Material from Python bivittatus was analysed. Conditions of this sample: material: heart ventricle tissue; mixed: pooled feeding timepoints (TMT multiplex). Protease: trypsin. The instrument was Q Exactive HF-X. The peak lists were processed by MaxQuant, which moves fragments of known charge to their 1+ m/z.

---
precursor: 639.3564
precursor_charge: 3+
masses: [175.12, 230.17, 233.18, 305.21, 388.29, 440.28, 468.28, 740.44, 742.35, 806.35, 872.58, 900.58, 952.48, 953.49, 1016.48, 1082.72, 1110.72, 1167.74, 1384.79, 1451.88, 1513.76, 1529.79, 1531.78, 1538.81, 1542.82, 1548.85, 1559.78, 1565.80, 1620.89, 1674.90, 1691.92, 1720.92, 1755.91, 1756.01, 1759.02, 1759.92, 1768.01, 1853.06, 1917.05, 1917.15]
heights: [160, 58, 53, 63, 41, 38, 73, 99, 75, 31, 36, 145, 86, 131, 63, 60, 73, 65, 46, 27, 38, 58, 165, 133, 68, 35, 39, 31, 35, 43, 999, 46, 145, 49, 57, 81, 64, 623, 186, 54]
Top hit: (+304.21)-YK(+304.21)PIGPSQM(+15.99)DR
Match confidence: probable, 95%
Other contenders: none in contention
Modified residues: a TMTpro tag on the N-terminus, a TMTpro tag on K2 and oxidation on M9; Calculated mass: 1915.0483 Da; Intensity explained: 25%; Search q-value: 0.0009; Protein: A-kinase anchor protein 2 isoform X4 (LOC103057419, A0A9F2PND9); Protein's organism: Python bivittatus; Observed mass: 1915.047 Da
Fragment annotation: 175.12 -> y(1), 900.58 -> b(2), 740.44 -> b(8)²⁺, 952.48 -> y(9)-CH4SO, 742.35 -> y(7)-CH4SO, 1110.72 -> b(4), 468.28 -> b(1), 1167.74 -> b(5), 305.21 -> tag ion, 1016.48 -> y(9), 1082.72 -> a(4), 1384.79 -> y(10)-CH4SO, 440.28 -> a(1), 872.58 -> a(2), 806.35 -> y(7)